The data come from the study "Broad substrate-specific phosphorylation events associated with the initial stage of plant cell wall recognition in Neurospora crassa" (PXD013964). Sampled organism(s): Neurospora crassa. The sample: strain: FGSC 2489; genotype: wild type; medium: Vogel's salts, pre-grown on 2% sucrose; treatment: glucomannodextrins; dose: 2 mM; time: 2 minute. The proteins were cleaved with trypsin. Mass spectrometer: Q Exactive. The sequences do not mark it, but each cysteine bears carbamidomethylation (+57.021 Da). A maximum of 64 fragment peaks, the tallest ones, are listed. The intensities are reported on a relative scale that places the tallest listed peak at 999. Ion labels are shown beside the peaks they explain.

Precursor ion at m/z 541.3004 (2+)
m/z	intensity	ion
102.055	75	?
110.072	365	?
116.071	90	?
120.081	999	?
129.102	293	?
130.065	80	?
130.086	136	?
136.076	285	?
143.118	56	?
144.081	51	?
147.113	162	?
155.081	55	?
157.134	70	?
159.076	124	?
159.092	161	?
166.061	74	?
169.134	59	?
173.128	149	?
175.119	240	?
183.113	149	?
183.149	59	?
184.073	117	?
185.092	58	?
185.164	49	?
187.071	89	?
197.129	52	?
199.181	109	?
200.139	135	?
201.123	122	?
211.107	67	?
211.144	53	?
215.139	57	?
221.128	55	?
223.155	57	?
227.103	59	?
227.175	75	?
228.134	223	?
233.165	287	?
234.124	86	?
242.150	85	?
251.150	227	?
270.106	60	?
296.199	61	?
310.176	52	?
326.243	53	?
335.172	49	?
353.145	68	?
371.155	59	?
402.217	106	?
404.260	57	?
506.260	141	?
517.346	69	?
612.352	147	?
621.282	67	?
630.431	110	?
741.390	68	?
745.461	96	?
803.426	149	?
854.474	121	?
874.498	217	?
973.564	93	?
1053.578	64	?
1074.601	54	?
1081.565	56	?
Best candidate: unassigned
Precursor neutral mass: 1080.586 Da